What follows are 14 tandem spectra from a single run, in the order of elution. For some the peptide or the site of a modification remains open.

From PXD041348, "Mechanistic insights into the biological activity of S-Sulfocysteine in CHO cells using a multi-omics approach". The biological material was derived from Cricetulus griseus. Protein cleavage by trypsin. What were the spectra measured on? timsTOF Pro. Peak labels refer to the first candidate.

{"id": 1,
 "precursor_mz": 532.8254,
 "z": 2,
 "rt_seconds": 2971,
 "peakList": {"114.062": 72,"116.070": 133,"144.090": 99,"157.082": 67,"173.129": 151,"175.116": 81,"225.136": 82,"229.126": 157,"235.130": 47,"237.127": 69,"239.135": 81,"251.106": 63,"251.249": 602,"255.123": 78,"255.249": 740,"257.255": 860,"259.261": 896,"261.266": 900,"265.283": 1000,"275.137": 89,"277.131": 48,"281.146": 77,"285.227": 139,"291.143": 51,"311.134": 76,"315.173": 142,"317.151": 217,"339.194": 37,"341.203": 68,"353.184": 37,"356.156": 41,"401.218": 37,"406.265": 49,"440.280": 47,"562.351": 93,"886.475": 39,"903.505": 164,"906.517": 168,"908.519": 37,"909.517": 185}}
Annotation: 175.116: y1+; 406.265: b1+; 562.351: b3+
Matches: {"[+304.2071]-TGVITNR": 0.45, "[+304.2071]-TVGLQSR": 0.15}
The fragments do not clearly separate these candidates.

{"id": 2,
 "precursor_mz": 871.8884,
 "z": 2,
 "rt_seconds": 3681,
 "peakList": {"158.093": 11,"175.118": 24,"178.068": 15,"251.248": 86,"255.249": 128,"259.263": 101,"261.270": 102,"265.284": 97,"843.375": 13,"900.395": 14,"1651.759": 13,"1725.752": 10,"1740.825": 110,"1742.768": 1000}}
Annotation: 175.118: y1+; 843.375: y7+; 900.395: b4+; 158.093: y1-NH3+; 1742.768: precursor+
Matches: {"[+304.2071]-FC[+57.0215]C[+57.0215]QPC[+57.0215]QPGER": 0.60}

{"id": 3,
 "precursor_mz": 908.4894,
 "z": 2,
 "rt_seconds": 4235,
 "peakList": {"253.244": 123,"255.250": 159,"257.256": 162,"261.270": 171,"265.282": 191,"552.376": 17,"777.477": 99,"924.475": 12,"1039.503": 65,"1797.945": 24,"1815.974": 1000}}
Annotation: 552.376: y2+; 777.477: y4+; 924.475: b6+; 1039.503: b7+; 1815.974: precursor+
Matches: {"[+304.2071]-C[+57.0215]LSSATDPQTK[+304.2071]": 0.90}
Calculated monoisotopic mass: 1814.9693 Da | Bonds covered: 3 of 10 | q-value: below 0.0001

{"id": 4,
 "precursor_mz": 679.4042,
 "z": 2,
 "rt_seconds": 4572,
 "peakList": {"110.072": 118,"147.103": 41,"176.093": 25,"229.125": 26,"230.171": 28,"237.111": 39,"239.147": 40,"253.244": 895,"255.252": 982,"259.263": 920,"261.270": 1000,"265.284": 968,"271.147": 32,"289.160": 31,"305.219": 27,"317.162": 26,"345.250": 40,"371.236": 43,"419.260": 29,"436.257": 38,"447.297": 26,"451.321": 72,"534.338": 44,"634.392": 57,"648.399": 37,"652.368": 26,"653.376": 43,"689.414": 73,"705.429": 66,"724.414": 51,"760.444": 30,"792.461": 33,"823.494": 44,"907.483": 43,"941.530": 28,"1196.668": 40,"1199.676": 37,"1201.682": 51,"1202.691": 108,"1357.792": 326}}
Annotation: 451.321: y1+; 653.376: y3+; 724.414: y4+; 823.494: y5+; 436.257: b1+; 634.392: b3+; 705.429: b4+; 792.461: b5+; 907.483: b6+; 1357.792: precursor+
Matches: {"[+304.2071]-MVVASDK[+304.2071]": 0.90}
Calculated monoisotopic mass: 1356.7932 Da | Bonds covered: 6 of 6 | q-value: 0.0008

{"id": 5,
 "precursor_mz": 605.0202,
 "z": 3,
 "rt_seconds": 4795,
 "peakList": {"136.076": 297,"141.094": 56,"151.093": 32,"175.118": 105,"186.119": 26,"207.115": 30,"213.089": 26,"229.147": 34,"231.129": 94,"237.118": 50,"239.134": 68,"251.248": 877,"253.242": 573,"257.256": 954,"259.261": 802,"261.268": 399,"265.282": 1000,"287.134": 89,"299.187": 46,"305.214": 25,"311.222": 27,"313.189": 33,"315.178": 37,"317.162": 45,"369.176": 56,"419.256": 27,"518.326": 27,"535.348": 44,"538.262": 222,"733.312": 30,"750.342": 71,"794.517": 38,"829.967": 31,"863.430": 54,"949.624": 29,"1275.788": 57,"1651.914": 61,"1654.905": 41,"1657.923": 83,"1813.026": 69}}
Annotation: 175.118: y1+; 538.262: y4+; 750.342: y6+; 863.430: y7+; 419.256: b1+; 518.326: b2+; 1275.788: b6+; 287.134: y2-NH3+; 733.312: y6-NH3+; 136.076: immonium Y; 305.214: cleaved tag
Matches: {"[+304.2071]-NVK[+304.2071]LPDAYER": 0.90}
Calculated monoisotopic mass: 1812.0391 Da | Bonds covered: 6 of 9 | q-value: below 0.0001

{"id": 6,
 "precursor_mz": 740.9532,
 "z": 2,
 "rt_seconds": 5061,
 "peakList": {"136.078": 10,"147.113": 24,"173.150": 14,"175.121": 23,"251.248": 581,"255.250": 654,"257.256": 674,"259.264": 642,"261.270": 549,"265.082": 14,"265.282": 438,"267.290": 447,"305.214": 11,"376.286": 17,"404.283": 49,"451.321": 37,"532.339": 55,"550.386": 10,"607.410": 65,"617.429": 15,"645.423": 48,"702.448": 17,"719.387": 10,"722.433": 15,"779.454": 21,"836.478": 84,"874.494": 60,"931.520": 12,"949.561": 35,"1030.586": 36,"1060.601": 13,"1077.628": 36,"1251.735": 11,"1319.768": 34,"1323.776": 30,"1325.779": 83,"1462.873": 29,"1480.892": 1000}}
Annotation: 451.321: y1+; 550.386: y2+; 607.410: y3+; 722.433: y4+; 779.454: y5+; 836.478: y6+; 949.561: y7+; 1077.628: y8+; 404.283: b1+; 532.339: b2+; 645.423: b3+; 702.448: b4+; 874.494: b6+; 931.520: b7+; 1030.586: b8+; 1060.601: y8-NH3+; 376.286: a1+; 617.429: a3+; 1480.892: precursor+; 305.214: cleaved tag
Matches: {"[+304.2071]-VQIGGDGVK[+304.2071]": 0.90}
Calculated monoisotopic mass: 1479.8906 Da | Bonds covered: 8 of 8 | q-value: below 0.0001

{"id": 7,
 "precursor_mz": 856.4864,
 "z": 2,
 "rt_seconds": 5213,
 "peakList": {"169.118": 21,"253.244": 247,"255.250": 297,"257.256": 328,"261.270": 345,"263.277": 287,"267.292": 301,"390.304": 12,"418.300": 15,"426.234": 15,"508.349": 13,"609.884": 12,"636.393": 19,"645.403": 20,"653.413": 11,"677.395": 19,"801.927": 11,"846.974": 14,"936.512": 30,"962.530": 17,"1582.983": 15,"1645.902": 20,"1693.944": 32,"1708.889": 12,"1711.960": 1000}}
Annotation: 508.349: y2+; 636.393: y4+; 936.512: y7+; 418.300: b1+; 677.395: b3+; 962.530: b6+; 390.304: a1+; 1711.960: precursor+
Matches: {"[+304.2071]-IC[+57.0215]VVGENGAGK[+304.2071]": 0.90}
Calculated monoisotopic mass: 1710.9584 Da | Bonds covered: 6 of 10 | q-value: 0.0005

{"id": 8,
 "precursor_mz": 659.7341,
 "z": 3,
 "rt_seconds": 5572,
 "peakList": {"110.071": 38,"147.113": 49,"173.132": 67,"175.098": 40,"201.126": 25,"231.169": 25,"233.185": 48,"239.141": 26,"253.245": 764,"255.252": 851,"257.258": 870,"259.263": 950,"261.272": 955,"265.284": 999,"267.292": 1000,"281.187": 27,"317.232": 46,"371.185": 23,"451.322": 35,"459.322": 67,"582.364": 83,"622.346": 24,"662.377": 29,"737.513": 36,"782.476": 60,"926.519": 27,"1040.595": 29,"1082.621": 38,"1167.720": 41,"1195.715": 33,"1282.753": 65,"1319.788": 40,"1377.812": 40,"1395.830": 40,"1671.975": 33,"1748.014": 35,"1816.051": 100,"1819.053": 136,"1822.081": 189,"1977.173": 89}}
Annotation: 451.322: y1+; 582.364: y2+; 782.476: y4+; 737.513: b1+; 1082.621: b4+; 1195.715: b5+; 1282.753: b6+; 1395.830: b7+; 1377.812: b7-H2O+; 1167.720: a5+; 1977.173: precursor+
Matches: {"[+304.2071]-K[+304.2071]EESISLMK[+304.2071]": 0.90}
Calculated monoisotopic mass: 1976.1798 Da | Bonds covered: 6 of 8 | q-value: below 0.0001

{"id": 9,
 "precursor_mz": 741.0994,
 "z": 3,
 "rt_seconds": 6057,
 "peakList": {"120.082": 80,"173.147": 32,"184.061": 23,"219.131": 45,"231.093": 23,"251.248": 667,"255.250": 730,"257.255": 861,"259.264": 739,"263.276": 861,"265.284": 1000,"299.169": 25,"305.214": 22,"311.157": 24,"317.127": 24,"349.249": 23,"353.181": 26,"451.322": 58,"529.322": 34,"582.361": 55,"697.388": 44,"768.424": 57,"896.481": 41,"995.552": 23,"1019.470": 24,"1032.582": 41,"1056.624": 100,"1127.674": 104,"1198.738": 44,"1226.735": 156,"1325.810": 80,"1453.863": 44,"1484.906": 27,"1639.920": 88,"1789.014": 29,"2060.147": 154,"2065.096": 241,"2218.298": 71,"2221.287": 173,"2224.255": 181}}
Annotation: 451.322: y1+; 582.361: y2+; 697.388: y3+; 768.424: y4+; 896.481: y5+; 995.552: y6+; 1056.624: b4+; 1127.674: b5+; 1226.735: b6+; 1325.810: b7+; 1453.863: b8+; 1639.920: b10+; 1198.738: a6+; 2221.287: precursor+; 120.082: immonium F; 305.214: cleaved tag
Matches: {"[+304.2071]-K[+304.2071]FGDAVVQADMK[+304.2071]": 0.90}
Calculated monoisotopic mass: 2220.2758 Da | Bonds covered: 8 of 11 | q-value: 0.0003

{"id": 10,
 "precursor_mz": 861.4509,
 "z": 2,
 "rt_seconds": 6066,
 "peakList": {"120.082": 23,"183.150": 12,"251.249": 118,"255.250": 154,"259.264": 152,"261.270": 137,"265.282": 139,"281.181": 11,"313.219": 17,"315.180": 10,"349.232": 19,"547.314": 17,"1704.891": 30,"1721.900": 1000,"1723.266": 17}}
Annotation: 547.314: b3+; 1721.900: precursor+; 120.082: immonium F
Matches: {"[+304.2071]-GNAPEC[+57.0215]FVSPLAR": 0.60}

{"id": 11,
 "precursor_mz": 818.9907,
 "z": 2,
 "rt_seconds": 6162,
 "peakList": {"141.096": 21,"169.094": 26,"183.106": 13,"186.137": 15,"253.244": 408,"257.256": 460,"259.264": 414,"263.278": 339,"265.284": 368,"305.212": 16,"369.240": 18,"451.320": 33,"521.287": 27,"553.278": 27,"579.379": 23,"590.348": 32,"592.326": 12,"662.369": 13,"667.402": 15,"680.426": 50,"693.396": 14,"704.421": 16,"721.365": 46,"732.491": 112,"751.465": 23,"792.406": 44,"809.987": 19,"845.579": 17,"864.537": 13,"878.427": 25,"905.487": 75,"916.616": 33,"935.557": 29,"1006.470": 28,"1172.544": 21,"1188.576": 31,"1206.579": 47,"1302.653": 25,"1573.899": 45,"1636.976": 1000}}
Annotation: 451.320: y1+; 732.491: y4+; 845.579: y5+; 916.616: y6+; 521.287: b2+; 592.326: b3+; 721.365: b4+; 792.406: b5+; 905.487: b6+; 809.987: precursor-H2O++; 1636.976: precursor+; 305.212: cleaved tag
Matches: {"[+304.2071]-TDAEALPALK[+304.2071]": 0.90}
Calculated monoisotopic mass: 1635.9693 Da | Bonds covered: 6 of 9 | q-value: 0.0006

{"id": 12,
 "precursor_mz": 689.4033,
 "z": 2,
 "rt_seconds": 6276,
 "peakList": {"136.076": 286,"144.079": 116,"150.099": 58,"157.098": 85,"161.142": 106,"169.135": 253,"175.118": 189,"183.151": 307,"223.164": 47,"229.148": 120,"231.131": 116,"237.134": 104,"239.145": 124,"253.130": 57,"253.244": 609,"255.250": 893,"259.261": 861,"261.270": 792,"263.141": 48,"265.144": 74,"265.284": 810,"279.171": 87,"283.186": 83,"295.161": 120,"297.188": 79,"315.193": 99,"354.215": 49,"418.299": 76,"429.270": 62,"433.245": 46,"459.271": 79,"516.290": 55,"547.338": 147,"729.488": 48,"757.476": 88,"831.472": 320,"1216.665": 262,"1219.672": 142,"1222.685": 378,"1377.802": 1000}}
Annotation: 175.118: y1+; 831.472: y7+; 418.299: b1+; 547.338: b2+; 757.476: b4+; 354.215: y3-NH3+; 1377.802: precursor+; 136.076: immonium Y
Matches: {"[+304.2071]-LEPLYSPVR": 0.90}
Calculated monoisotopic mass: 1376.7988 Da | Bonds covered: 4 of 8 | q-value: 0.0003

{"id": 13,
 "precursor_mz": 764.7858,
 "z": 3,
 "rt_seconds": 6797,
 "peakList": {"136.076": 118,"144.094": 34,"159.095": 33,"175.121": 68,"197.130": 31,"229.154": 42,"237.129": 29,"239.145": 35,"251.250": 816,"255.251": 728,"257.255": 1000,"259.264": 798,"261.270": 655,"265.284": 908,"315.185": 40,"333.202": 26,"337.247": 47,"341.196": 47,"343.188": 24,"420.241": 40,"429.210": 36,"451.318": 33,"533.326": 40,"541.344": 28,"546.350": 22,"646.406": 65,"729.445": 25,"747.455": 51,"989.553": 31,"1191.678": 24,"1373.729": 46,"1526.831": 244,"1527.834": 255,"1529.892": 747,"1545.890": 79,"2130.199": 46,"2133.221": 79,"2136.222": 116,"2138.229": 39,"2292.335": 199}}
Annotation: 451.318: y1+; 1545.890: y7+; 420.241: b1+; 533.326: b2+; 646.406: b3+; 747.455: b4+; 729.445: b4-H2O+; 2292.335: precursor+; 136.076: immonium Y
Matches: {"[+304.2071]-DLLTPC[+57.0215]YIEK[+304.2071]K[+304.2071]": 0.90}
Calculated monoisotopic mass: 2291.3381 Da | Bonds covered: 5 of 10 | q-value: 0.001

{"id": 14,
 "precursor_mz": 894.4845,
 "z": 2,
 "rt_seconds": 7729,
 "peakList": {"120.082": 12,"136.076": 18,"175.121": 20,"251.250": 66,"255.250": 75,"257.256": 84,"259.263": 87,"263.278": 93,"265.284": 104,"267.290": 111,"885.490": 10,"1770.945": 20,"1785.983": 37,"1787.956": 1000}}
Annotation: 175.121: y1+; 885.490: precursor-H2O++; 1787.956: precursor+; 120.082: immonium F; 136.076: immonium Y
Matches: {"[+304.2071]-TVAEIFGNSNYLR": 0.60}